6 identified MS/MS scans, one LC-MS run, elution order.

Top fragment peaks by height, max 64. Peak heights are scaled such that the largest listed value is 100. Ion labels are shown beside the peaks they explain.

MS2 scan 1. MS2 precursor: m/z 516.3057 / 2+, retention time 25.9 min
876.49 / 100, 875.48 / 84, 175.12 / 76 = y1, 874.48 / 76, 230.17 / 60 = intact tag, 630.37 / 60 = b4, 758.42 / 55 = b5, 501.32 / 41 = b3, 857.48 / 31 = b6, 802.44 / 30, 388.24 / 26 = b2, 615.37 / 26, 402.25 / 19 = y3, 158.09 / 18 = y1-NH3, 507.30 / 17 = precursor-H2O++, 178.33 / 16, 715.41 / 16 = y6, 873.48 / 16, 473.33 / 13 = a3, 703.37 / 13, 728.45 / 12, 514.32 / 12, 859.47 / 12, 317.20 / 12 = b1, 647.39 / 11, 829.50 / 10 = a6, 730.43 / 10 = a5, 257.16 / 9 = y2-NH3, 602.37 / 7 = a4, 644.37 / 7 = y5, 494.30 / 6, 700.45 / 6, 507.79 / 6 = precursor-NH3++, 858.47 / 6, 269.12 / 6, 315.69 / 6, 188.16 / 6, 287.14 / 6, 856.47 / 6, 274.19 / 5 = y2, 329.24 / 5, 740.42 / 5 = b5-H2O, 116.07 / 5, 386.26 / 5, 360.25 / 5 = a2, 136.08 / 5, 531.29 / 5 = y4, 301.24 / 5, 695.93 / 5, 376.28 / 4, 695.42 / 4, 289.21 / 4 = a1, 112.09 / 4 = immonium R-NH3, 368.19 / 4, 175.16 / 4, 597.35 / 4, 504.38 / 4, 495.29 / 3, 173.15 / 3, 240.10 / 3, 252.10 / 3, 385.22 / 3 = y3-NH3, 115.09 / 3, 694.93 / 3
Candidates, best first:
- [+229.1629]-SAIEQVR, 99%
Probably co-isolated: [+229.1629]-VGQTIER/2 at m/z 516.31, with b2 386.26, b3 514.32, b4 615.37, y6 703.37, b5 728.45

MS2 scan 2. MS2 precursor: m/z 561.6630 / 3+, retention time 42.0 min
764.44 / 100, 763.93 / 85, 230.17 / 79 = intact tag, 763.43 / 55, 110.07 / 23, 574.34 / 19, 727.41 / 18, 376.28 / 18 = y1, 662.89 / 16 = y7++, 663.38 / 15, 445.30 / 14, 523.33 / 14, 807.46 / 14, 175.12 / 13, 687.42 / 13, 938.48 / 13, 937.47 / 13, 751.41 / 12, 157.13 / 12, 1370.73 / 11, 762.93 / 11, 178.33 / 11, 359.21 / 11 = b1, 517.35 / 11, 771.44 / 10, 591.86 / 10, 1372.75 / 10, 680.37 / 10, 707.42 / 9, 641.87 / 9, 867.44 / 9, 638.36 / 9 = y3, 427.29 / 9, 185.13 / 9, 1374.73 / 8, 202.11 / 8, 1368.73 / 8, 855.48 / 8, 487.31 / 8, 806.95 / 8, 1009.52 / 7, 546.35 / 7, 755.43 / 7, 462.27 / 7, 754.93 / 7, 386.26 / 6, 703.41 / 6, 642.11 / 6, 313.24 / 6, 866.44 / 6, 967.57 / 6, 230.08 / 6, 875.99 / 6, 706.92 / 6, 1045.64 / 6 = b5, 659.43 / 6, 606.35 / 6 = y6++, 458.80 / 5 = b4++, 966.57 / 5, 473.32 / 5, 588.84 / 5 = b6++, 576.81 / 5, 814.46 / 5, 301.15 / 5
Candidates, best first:
- [+229.1629]-ELSK[+229.1629]EMMK[+229.1629], 90%

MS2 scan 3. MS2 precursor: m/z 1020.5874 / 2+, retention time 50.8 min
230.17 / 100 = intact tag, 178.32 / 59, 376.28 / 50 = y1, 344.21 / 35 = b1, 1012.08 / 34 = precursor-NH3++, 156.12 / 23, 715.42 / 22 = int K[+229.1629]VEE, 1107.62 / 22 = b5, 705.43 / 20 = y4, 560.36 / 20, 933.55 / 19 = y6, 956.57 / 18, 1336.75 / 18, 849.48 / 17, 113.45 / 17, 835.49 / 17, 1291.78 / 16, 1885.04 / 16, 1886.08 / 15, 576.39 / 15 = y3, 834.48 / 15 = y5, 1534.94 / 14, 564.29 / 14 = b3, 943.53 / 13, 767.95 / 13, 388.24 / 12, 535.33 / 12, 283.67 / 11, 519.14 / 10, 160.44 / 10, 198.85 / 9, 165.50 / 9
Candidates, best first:
- [+229.1629]-NYGWK[+229.1629]VEETVK[+229.1629], 99%

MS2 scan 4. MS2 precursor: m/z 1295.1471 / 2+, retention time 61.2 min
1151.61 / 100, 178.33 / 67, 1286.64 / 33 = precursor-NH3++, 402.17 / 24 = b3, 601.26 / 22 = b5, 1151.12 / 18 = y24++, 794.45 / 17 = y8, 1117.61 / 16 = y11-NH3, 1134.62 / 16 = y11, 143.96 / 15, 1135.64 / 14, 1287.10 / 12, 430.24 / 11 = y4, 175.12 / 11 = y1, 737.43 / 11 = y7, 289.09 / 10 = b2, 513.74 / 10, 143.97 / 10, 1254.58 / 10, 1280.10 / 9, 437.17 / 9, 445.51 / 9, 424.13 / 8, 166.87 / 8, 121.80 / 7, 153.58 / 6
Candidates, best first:
- [+42.0106]-MDLQAAGAQAQGAAEPSRGPPLPSAR, 90%

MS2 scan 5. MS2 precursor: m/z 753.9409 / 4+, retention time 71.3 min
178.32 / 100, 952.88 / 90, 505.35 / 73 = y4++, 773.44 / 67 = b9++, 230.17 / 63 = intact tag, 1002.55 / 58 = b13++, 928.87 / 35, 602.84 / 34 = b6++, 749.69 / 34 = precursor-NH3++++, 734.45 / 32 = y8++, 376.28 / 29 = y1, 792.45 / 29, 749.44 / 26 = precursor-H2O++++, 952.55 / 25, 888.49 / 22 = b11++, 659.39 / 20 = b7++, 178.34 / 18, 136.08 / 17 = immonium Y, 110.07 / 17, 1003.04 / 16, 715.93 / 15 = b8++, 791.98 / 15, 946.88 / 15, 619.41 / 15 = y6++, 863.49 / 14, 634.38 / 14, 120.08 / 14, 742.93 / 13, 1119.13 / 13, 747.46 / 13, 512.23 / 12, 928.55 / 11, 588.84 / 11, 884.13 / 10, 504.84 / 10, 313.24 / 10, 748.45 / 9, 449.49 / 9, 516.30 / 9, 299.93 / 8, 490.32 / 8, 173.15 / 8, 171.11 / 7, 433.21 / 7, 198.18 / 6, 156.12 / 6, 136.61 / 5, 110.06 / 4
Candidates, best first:
- [+229.1629]-TQMQK[+229.1629]ELLDTELDLYK[+229.1629]K[+229.1629], 90%

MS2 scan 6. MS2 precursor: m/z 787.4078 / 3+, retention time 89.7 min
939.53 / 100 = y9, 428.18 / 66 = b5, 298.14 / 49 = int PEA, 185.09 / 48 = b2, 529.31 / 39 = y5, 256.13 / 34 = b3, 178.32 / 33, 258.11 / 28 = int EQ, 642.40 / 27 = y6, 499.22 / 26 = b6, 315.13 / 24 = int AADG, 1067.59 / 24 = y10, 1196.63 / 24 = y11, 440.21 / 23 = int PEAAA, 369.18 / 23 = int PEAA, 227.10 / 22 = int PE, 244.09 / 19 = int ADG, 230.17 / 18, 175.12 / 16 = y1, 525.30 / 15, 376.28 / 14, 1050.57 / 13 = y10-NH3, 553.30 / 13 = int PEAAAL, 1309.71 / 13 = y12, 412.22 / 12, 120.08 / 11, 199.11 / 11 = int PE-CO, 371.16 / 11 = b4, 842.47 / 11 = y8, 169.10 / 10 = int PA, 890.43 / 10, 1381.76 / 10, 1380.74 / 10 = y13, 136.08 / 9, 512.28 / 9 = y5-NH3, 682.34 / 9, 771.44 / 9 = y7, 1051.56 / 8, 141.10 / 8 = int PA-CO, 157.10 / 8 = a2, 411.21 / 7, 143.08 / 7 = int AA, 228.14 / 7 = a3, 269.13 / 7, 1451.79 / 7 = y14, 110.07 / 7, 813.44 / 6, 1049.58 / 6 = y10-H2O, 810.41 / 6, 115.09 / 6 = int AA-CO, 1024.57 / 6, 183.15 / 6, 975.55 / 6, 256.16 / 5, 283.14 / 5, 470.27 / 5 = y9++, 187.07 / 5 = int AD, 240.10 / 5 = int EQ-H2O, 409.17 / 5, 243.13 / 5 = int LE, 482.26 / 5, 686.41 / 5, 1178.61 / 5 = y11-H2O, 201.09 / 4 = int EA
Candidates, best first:
- [+42.0106]-AAADGALPEAAALEQPAELPASVR, 99%

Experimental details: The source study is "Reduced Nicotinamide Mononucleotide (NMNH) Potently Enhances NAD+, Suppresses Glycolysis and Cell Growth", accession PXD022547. The sample comes from Homo sapiens. Sample details: material: cultured cells. The enzyme used for digestion was trypsin. MS instrument: Orbitrap Fusion Lumos | fragmentation: HCD.